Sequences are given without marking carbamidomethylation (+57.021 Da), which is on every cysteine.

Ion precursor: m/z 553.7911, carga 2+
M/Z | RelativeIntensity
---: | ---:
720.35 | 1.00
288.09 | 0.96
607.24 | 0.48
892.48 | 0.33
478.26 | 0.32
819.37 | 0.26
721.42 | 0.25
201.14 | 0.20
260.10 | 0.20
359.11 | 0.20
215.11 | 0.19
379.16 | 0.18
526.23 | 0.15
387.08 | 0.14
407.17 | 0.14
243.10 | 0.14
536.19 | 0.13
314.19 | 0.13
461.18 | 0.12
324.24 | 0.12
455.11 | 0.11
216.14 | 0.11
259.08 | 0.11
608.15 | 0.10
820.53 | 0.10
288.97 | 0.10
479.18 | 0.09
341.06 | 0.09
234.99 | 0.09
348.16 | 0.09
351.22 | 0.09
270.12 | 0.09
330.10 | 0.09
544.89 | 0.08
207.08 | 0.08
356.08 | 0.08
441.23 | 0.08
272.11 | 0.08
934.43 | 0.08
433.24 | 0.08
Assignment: DGDVLEAFLK
ID confidence: 99%
Could also be: none found
Elemental formula: C50H79N11O17 | Calculated monoisotopic mass: 1105.5655 Da | Matched intensity: 63% | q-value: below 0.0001 | Measured neutral mass: 1105.568 Da | Order not shown by the fragments: D1-G2, L9-K10
Annotation:
720.35	y6
288.09	b3
607.24	y5
478.26	y4
819.37	y7
721.42	y6 13C
260.10	y2
359.11	a4
387.08	b4
407.17	y3
243.10	y2-NH3
461.18	y4-NH3
608.15	y5 13C
820.53	y7 13C
479.18	y4 13C
544.89	p-H2O²⁺
934.43	y8

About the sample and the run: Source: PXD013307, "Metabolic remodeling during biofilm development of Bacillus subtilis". Sample source (organism): Bacillus subtilis subsp. subtilis NCIB 3610 = ATCC 6051 = DSM 10. Experimental condition: strain: NCIB 3610; material: pellicle biofilm cells; time: 28 h. enzyme=trypsin. Fragmentation was carried out by HCD. Fragments were measured at unit resolution, so match them within 0.5 m/z.